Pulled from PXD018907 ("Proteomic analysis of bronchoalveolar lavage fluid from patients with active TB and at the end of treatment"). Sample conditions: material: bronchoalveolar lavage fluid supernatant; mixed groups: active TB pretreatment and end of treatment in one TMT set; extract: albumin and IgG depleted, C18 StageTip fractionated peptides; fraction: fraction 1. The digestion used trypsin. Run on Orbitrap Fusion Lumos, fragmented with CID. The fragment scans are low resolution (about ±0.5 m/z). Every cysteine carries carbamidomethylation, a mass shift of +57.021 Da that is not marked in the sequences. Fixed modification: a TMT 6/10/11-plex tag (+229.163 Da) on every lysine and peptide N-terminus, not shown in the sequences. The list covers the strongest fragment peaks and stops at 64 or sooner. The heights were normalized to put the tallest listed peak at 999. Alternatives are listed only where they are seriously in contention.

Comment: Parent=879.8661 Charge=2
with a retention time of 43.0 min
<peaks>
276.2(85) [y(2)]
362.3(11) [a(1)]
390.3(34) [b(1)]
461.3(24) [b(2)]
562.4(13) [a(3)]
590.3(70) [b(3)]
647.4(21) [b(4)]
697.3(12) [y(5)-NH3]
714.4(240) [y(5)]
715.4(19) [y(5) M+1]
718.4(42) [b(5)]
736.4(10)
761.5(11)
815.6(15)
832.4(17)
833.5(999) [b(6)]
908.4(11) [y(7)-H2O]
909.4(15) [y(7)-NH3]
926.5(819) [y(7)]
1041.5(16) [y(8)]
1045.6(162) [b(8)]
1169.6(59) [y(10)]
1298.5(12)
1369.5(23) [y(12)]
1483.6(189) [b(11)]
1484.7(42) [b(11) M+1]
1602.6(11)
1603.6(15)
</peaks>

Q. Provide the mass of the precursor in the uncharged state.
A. 1757.718 Da, which is the difference m/z − 1.00728 multiplied by 2.

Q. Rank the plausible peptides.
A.
* CAEGADPDCYDTR	0.99

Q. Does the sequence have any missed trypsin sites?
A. There are none.

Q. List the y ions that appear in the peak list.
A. y2, y5, y7, y8, y10 and y12.

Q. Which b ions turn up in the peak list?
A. b1, b2, b3, b4, b5, b6, b8 and b11.

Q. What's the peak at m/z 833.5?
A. m/z 833.5 corresponds to b(6), i.e. the first 6 residues (CAEGAD), charge 1+.